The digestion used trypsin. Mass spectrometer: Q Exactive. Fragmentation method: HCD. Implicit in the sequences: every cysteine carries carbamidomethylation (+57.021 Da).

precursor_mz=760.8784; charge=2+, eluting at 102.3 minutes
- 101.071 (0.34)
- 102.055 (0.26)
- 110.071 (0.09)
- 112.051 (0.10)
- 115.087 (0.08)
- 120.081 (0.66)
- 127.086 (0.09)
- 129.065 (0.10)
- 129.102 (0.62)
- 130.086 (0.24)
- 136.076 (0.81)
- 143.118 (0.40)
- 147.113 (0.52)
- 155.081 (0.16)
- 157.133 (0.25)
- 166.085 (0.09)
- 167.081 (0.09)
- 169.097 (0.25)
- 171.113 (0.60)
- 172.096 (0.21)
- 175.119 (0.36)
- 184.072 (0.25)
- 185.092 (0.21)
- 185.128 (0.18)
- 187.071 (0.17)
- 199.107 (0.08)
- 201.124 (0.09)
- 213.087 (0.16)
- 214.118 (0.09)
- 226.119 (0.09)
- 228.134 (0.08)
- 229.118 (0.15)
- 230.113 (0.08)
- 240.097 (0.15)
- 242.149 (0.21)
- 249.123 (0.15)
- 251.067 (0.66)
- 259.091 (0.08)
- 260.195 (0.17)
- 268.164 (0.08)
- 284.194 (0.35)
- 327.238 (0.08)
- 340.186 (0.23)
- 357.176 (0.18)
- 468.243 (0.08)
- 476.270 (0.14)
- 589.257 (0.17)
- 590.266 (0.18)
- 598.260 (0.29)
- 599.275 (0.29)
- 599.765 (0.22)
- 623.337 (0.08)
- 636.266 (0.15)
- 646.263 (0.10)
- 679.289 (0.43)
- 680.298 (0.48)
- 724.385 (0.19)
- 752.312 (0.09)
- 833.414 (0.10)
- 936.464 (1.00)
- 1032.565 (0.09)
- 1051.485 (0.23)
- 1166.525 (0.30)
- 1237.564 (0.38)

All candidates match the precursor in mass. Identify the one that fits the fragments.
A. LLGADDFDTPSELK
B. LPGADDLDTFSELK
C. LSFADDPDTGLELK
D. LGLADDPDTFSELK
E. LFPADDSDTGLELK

It is D, LGLADDPDTFSELK.

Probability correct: 99%
Fragment ions:
- 147.113: y1
- 260.195: y2
- 476.270: y4
- 623.337: y5
- 724.385: y6
- 936.464: y8
- 1051.485: y9
- 1166.525: y10
- 1237.564: y11
- 171.113: b2
- 284.194: b3
- 129.102: y1-H2O
- 130.086: y1-NH3
- 143.118: a2
- 242.149: int GLA
- 357.176: int GLAD
- 102.055: immonium E
- 120.081: immonium F